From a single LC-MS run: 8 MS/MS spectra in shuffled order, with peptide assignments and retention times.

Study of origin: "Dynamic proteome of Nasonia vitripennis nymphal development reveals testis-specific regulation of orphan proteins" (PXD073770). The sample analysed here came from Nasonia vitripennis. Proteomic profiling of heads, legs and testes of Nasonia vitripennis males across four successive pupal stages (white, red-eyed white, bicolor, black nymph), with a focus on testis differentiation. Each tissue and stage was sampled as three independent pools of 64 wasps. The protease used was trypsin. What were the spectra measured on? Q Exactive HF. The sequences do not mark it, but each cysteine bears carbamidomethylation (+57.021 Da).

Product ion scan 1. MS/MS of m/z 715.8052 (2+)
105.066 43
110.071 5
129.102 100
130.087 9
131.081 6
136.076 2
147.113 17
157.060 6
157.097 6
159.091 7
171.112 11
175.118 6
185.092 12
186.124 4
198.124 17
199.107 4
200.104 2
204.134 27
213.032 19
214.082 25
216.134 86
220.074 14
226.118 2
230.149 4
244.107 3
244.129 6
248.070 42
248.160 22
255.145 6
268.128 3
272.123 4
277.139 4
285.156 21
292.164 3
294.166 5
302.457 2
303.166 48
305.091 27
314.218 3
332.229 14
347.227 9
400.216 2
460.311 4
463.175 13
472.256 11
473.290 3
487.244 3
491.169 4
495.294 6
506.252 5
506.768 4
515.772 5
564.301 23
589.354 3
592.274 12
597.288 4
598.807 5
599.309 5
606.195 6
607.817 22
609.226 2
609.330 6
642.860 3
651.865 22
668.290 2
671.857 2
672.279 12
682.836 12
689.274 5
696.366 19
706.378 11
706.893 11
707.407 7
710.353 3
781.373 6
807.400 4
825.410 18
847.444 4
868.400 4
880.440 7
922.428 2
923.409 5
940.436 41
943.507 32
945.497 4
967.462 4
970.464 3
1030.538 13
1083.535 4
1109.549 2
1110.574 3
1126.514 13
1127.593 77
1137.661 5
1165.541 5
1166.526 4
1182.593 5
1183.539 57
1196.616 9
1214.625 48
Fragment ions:
ion	m/z
y1 +K	147.11
y2 +G	204.13
y3 +K	332.23
y4 +Y	495.29
y5 +N	609.33
y6 +S	696.37
y7 +E	825.41
y8 +D	940.44
y9 +W	1126.51
y10 +G	1183.54
y10^2+	592.27
y11^2+ +C	672.28
b2 +SC	248.07
b3 +G	305.09
b4 +W	491.17
b5 +D	606.20
y1-H2O	129.10
y1-NH3	130.09
y2-H2O	186.12
y3-H2O	314.22
y7-H2O	807.40
y8-H2O	922.43
y8-NH3	923.41
a2	220.07
a4	463.18
immonium Y	136.08
immonium W	159.09
Assignment: SCGWDESNYKGK
Est. probability: 99%
Probable co-eluting peptide: SKSPSPEQEIVTK (2+), giving b2 216.13, y2 248.16, b3 303.17, y3 347.23, b4 400.22, y4 460.31, y5 589.35, y8 943.51, y9 1030.54, b10 1083.54, y10 1127.59, b11 1182.59, y11 1214.63
Retention time: 22.4 min

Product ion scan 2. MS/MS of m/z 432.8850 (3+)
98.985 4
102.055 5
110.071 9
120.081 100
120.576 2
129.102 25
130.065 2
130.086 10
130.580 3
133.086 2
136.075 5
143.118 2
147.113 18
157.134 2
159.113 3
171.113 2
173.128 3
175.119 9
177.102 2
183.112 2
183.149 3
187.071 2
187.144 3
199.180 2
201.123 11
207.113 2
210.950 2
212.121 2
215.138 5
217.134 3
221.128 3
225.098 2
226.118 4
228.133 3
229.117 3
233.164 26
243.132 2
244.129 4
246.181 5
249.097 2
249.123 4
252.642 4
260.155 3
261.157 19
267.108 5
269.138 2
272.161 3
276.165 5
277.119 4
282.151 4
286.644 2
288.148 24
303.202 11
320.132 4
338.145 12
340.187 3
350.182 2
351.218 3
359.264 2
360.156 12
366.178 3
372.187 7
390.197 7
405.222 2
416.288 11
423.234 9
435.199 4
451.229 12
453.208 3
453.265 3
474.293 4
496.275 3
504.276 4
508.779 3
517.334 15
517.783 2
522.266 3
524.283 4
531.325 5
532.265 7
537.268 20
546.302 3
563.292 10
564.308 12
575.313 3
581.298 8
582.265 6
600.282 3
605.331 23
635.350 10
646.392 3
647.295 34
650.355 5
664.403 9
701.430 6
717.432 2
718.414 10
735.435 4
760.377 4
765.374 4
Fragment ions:
ion	m/z
y1 +K	147.11
y2 +N	261.16
y3 +E	390.20
y4 +F	537.27
y4^2+	269.14
y5 +L	650.36
y6 +D	765.37
b2 +RM	288.15
b4 +PF	532.27
b5 +D	647.30
b6 +L	760.38
y1-H2O	129.10
y1-NH3	130.09
y2-NH3	244.13
y3-H2O	372.19
a2	260.16
a4	504.28
PFD internal	360.16
immonium E	102.06
immonium F	120.08
Assignment: RMPFDLFENK
Est. probability: 99%
Probable co-eluting peptide: EHALLAFTLGVK (3+), giving y2 246.18, b2 267.11, y3 303.20, b3 338.15, y4 416.29, b4 451.23, y5 517.33, b5 564.31, b6 635.35, y6 664.40, y7 735.44
Retention time: 71.3 min

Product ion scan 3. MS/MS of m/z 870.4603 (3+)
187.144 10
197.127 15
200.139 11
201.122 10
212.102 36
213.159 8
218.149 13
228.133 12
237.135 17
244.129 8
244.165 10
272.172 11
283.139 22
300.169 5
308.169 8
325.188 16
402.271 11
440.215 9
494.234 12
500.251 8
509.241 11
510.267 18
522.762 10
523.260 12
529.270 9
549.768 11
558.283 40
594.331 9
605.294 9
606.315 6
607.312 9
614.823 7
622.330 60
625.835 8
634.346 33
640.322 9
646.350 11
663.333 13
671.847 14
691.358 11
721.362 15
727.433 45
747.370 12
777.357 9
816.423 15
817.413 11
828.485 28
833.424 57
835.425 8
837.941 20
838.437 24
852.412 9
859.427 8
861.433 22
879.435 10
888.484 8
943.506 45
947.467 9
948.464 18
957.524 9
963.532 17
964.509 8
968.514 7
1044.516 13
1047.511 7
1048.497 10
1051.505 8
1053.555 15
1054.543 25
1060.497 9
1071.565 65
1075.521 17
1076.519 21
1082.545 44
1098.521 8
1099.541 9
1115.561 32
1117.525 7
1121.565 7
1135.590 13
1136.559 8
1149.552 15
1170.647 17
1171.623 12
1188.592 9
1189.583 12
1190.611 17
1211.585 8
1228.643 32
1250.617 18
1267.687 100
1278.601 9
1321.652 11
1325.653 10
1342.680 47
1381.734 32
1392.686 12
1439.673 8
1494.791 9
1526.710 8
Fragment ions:
ion	m/z
y2 +AK	218.15
y4 +AL	402.27
y7 +PEV	727.43
y8 +T	828.49
y9 +D	943.51
y10 +Q	1071.57
y11 +V	1170.65
y12 +P	1267.69
y12^2+	634.35
y13 +N	1381.73
y13^2+	691.36
b2 +VH	237.14
b3 +A	308.17
b5 +SN	509.24
b6 +L	622.33
b8 +PN	833.42
b10 +PN	1044.52
b10^2+	522.76
b11 +A	1115.56
b11^2+	558.28
b12 +L	1228.64
b12^2+	614.82
b13 +N	1342.68
b13^2+	671.85
y2-H2O	200.14
y2-NH3	201.12
y10-H2O	1053.56
y10-NH3	1054.54
y12-NH3^2+	625.84
b6-NH3	605.29
b11-NH3	1098.52
b11-NH3^2+	549.77
b12-NH3^2+	606.32
b13-NH3	1325.65
b13-NH3^2+	663.33
a6	594.33
PV internal	197.13
PN internal	212.10
NL internal	228.13
PNA internal	283.14
NLP internal	325.19
PVQD internal	440.22
PNPNA internal	494.23
PNALN internal	510.27
b10^2+ 13C	523.26
Assignment: VHASNLPNPNALNPVQDTPEVALAK
Est. probability: 99%
Retention time: 64.8 min

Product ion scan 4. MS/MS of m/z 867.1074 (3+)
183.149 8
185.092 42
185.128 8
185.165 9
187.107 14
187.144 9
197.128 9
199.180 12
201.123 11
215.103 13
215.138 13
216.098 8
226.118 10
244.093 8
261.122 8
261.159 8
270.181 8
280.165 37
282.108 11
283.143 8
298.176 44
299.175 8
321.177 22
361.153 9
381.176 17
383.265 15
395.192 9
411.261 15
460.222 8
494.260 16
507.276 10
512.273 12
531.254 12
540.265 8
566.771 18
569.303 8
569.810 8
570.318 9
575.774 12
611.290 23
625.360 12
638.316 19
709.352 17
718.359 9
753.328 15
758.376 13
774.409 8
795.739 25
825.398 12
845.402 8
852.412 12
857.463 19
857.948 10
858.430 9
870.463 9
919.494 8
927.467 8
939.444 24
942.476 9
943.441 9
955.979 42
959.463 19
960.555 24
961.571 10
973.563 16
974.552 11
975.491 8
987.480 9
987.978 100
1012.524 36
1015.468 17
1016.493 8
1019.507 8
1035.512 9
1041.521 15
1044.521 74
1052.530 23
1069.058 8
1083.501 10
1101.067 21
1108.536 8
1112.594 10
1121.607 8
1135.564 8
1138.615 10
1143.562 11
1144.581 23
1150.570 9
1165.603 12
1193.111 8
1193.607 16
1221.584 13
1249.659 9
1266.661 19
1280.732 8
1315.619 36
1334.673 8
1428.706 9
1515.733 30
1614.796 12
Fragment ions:
ion	m/z
y3 +SSK	321.18
y5 +SV	507.28
y6 +M	638.32
y8 +VD	852.41
y9 +Y	1015.47
y10 +K	1143.56
y12 +GD	1315.62
y13 +I	1428.71
y14 +S	1515.73
y14^2+	758.38
y15 +V	1614.80
y18^2+ +GM[+15.9949]V	959.46
y19^2+ +G	987.98
y20^2+ +I	1044.52
y21^2+ +I	1101.07
y22^2+ +S	1144.58
y23^2+ +P	1193.11
y23^3+	795.74
b2 +VD	215.10
b5 +PSI	512.27
b6 +I	625.36
y18-CH4SO^2+	927.47
y19-CH4SO^2+	955.98
y20-CH4SO^2+	1012.52
y20-H2O^2+	1035.51
y21-CH4SO^2+	1069.06
y22-H2O^2+	1135.56
b4-H2O	381.18
b5-H2O	494.26
b13-H2O	1266.66
a2	187.11
PSI-H2O internal	280.17
PSI internal	298.18
GGM[+15.9949]V internal	361.15
PSII internal	411.26
y23^2+ 13C	1193.61
Assignment: VDPSIIGGM[+15.9949]VVSIGDKYVDMSVSSK
Est. probability: 99%
Probable co-eluting peptide: HIHPMTQFSAAITLLNSESEFVK (3+), giving y7 825.40, y8 939.44, y9 1052.53, y10 1165.60, b11 1221.58, b12 1334.67
Retention time: 81.9 min

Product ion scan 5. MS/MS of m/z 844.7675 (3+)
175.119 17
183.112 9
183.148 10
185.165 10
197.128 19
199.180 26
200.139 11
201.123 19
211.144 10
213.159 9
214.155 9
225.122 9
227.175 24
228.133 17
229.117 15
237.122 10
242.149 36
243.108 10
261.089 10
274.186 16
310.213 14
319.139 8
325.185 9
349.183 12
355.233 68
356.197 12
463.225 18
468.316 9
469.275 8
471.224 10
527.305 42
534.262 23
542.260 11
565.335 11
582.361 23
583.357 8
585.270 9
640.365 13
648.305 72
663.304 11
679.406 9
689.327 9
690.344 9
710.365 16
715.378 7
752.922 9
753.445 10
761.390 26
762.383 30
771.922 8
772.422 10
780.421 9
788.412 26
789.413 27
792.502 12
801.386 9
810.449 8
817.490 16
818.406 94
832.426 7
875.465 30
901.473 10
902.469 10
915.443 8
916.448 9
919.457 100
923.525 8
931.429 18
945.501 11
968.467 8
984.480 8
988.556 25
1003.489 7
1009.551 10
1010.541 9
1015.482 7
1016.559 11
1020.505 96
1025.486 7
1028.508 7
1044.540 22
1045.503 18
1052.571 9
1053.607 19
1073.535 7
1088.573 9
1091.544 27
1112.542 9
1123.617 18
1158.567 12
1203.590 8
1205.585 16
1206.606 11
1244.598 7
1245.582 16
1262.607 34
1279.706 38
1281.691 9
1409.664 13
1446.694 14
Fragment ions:
ion	m/z
y1 +R	175.12
y3 +SS	349.18
y4 +N	463.23
y5 +A	534.26
y6 +N	648.31
y7 +I	761.39
y8 +G	818.41
y9 +T	919.46
y10 +T	1020.51
y11 +A	1091.54
y12 +N	1205.59
y13 +G	1262.61
y14 +F	1409.66
b2 +IL	227.18
b3 +Q	355.23
b4 +I	468.32
b5 +N	582.36
b6 +P	679.41
b7 +I	792.50
b9 +ME	1052.57
b10 +A	1123.62
y8-NH3	801.39
y10-NH3	1003.49
y11-H2O	1073.54
y13-H2O	1244.60
y13-NH3	1245.58
b5-NH3	565.34
a2	199.18
PI-CO internal	183.15
IN-CO internal	200.14
PI internal	211.14
LQ-CO internal	214.16
IN internal	228.13
LQ internal	242.15
GNA internal	243.11
ME internal	261.09
FGN internal	319.14
INP internal	325.19
LQIN internal	469.28
PIME internal	471.22
PIMEA internal	542.26
PIMEAF internal	689.33
Assignment: ILQINPIMEAFGNATTGINANSSR
Est. probability: 99%
Retention time: 85.4 min

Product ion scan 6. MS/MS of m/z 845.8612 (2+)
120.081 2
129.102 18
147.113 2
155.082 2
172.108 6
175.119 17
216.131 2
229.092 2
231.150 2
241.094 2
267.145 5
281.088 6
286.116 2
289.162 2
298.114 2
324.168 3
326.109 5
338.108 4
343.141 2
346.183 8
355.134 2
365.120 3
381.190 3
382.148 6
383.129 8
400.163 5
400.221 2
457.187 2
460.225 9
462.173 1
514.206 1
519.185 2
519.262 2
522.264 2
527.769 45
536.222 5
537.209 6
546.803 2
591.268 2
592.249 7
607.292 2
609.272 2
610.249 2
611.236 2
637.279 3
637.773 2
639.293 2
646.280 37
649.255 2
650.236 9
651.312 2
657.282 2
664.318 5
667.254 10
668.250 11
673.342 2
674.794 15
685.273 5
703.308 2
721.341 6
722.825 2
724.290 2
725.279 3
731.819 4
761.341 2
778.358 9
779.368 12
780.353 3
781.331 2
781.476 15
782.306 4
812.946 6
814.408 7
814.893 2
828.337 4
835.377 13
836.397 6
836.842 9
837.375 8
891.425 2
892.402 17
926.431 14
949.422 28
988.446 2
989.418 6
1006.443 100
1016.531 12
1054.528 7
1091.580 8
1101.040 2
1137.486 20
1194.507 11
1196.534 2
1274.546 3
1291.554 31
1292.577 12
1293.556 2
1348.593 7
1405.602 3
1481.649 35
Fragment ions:
ion	m/z
y1 +R	175.12
y2 +N	289.16
y3 +G	346.18
y4 +N	460.23
y5 +F	607.29
y6 +G	664.32
y7 +G	721.34
y8 +G	778.36
y9 +G	835.38
y10 +G	892.40
y11 +G	949.42
y12 +G	1006.44
y13 +M	1137.49
y14 +G	1194.51
y15 +P	1291.55
y15^2+	646.28
y16 +G	1348.59
y16^2+	674.79
y17 +G	1405.60
y17^2+	703.31
y18^2+ +G	731.82
b3 +GGN	229.09
b4 +G	286.12
b5 +G	343.14
b6 +G	400.16
b9 +PGM	685.27
y8-NH3	761.34
y12-NH3	989.42
y15-NH3	1274.55
y15-NH3^2+	637.77
b5-NH3	326.11
b6-H2O	382.15
b6-NH3	383.13
b8-H2O	536.22
b8-NH3	537.21
b9-H2O	667.25
b9-NH3	668.25
b10-H2O	724.29
b10-NH3	725.28
a9	657.28
prec-H2O^2+	836.84
GP internal	155.08
PGMGGG internal	457.19
immonium F	120.08
Assignment: GGNGGGPGMGGGGGGGFNGNR
Est. probability: 99%
Retention time: 25.1 min

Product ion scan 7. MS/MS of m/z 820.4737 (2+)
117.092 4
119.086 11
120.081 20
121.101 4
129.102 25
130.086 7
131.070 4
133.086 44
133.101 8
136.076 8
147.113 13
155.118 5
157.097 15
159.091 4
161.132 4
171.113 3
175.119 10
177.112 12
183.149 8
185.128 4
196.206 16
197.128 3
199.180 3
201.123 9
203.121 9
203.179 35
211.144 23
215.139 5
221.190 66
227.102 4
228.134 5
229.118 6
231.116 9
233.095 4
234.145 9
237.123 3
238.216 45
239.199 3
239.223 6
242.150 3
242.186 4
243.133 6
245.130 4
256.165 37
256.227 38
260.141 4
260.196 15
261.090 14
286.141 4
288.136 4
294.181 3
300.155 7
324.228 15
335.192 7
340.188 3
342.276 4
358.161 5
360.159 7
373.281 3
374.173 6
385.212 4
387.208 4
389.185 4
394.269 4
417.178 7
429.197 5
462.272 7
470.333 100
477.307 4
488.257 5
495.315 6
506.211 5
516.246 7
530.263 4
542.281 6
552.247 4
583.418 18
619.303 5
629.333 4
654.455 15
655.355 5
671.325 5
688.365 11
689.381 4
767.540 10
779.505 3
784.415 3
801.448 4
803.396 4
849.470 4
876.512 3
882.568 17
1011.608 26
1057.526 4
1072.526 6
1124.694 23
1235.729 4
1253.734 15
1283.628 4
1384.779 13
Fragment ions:
ion	m/z
y1 +K	147.11
y2 +L	260.20
y3 +L	373.28
y4 +P	470.33
y5 +L	583.42
y6 +A	654.46
y7 +L	767.54
y8 +D	882.57
y9 +E	1011.61
y10 +L	1124.69
y11 +E	1253.73
y12 +M	1384.78
b2 +GV	157.10
b3 +V	256.17
b4 +M	387.21
b5 +E	516.25
b6 +L	629.33
b10	1057.53
y1-NH3	130.09
y2-H2O	242.19
y11-H2O	1235.73
a2	129.10
a5	488.26
DLA internal	300.16
LPL internal	324.23
LED internal	358.16
VME internal	360.16
MEL internal	374.17
EDLA internal	429.20
Assignment: GVVMELEDLALPLLK
Est. probability: 99%
Retention time: 90.4 min

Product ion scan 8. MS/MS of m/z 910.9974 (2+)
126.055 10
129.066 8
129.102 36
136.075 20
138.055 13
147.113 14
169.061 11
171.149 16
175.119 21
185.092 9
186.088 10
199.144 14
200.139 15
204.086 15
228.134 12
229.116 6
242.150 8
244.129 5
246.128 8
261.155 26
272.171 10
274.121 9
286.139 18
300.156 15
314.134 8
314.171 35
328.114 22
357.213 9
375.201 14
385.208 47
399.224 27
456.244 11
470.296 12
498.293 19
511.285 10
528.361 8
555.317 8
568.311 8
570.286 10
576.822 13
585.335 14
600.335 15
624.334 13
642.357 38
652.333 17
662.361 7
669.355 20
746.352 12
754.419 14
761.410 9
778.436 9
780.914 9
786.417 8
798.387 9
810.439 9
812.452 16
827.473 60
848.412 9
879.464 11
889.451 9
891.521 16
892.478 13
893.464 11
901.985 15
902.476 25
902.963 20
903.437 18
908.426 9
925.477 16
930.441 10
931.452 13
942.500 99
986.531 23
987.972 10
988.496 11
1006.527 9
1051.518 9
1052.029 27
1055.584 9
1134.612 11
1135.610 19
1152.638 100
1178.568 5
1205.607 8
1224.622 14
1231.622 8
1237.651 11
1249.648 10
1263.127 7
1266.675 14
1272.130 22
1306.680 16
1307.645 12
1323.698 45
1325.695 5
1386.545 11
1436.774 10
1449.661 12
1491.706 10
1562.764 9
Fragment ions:
ion	m/z
y1 +K	147.11
y2 +N	261.16
y3 +N	375.20
y5 +PL	585.34
y6 +G	642.36
y8 +GK	827.47
y9 +D	942.50
y10 +I	1055.58
y11 +P	1152.64
y11^2+	576.82
y12 +N	1266.68
y13 +G	1323.70
y13^2+	662.36
y14 +L	1436.77
y15^2+ +A	754.42
b2 +VV	199.14
b3 +D	314.17
b4 +A	385.21
b5 +L	498.29
b6 +G	555.32
b7 +N	669.36
b16^2+	780.91
y1-H2O	129.10
y2-NH3	244.13
y5-NH3	568.31
y8-NH3	810.44
y9-NH3	925.48
y11-H2O	1134.61
y11-NH3	1135.61
y12-NH3	1249.65
y13-NH3	1306.68
b7-NH3	652.33
a2	171.15
a4	357.21
a5	470.30
prec-H2O^2+	901.99
prec-NH3^2+	902.48
LN-CO internal	200.14
LN internal	228.13
ID internal	229.12
ALG internal	242.15
VDA internal	286.14
DAL internal	300.16
VDAL internal	399.22
PIDGK internal	511.29
Assignment: VVDALGNPIDGKGPLNNK
Est. probability: 99%
Retention time: 49.1 min